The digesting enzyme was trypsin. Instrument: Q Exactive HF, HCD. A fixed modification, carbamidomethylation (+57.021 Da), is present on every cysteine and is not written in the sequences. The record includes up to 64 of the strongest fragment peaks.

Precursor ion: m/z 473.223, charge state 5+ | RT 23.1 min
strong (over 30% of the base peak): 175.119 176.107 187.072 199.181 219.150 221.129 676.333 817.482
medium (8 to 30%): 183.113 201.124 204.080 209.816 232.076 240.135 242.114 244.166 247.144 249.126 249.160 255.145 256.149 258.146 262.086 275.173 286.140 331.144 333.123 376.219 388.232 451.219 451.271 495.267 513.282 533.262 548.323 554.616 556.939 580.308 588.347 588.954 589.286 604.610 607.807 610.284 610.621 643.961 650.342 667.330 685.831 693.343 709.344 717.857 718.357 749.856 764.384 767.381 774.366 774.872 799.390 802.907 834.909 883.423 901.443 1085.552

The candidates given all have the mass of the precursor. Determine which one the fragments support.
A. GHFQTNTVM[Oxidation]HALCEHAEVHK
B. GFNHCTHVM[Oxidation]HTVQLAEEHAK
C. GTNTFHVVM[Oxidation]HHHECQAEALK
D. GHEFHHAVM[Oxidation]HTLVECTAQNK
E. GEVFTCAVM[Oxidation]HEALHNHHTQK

Which one? E, GEVFTCAVM[Oxidation]HEALHNHHTQK. b and y ions with a match: 1 for A, 0 for B, 0 for C, 0 for D and 19 for E.

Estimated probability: 99%
Peak labels: 187.072 [b2+] | 676.333 [y11++] | 718.357 [y12-CH4SO++ 13C] | 258.146 [a3+] | 717.857 [y12-CH4SO++] | 286.140 [b3+] | 802.907 [y14-CH4SO++] | 834.909 [y14++] | 610.621 [y15+++ 13C] | 376.219 [y3+] | 901.443 [y7+] | 556.939 [y14+++] | 513.282 [y4+] | 749.856 [y12++] | 764.384 [y6+] | 533.262 [y13+++] | 610.284 [y15+++] | 643.961 [y16+++] | 650.342 [y5+] | 333.123 [internal TCA] | 799.390 [y13++] | 331.144 [internal CAV] | 607.807 [y10++] | 1085.552 [y9+] | 667.330 [y11-H2O++] | 883.423 [y7-H2O+] | 275.173 [y2+] | 495.267 [y4-H2O+] | 451.219 [y7++]